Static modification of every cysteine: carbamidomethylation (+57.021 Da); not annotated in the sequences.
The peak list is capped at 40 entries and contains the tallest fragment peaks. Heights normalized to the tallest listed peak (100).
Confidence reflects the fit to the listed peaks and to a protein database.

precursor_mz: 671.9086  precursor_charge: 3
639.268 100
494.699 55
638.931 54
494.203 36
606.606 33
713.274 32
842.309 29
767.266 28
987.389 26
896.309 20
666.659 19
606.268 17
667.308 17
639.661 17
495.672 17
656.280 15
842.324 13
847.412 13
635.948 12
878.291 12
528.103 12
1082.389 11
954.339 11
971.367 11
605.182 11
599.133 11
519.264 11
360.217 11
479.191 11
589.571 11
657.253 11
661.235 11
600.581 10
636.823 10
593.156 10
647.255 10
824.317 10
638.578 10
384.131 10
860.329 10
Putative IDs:
1. EDDGKGEEEEEDY[Phospho]FDK (low)
Measured neutral mass: 2012.704 Da
Explained peaks: 384.131 y5^2, 713.274 b7-18, 767.266 y5, 842.309 b8-18, 860.329 b8, 878.291 y6-18, 896.309 y6, 971.367 b9-18

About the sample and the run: The sample was obtained from Homo sapiens. The sample: strain: HEK293T; material: cell lysate; extract: TiO2 phosphopeptide enrichment. Proteolysis: trypsin.